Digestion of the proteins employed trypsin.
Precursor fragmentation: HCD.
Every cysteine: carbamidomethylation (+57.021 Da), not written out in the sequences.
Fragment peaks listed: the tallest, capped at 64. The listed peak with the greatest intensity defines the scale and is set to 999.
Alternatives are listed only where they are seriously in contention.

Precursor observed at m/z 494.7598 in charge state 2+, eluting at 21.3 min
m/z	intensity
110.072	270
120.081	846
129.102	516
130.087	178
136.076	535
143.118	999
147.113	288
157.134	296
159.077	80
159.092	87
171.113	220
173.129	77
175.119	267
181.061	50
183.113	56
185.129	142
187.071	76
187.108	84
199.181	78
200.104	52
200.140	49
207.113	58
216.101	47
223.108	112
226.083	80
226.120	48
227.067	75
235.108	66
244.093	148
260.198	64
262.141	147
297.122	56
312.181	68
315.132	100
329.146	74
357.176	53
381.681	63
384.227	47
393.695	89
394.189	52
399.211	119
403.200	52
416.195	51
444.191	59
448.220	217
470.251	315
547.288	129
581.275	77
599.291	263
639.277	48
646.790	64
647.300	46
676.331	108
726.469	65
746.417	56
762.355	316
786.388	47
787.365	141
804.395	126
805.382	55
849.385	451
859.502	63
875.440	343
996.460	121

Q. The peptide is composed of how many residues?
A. 8 amino acid residues.

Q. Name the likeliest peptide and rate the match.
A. IAQEVWDK - almost certain

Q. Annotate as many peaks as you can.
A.
mz,ion
147.113,y1
262.141,y2
448.220,y3
547.288,y4
676.331,y5
804.395,y6
185.129,b2
129.102,y1-H2O
130.087,y1-NH3
787.365,y6-NH3
393.695,y6-H2O++
394.189,y6-NH3++
157.134,a2
329.146,int AQE
357.176,int QEV
159.092,Imm-W
Probable second peptide in the scan: AVQDAFSYEASHR (3+), giving b2 171.113, y1 175.119, y2 312.181, y3 399.211, y4 470.251, y5 599.291, y6 762.355, y7 849.385, y8 996.460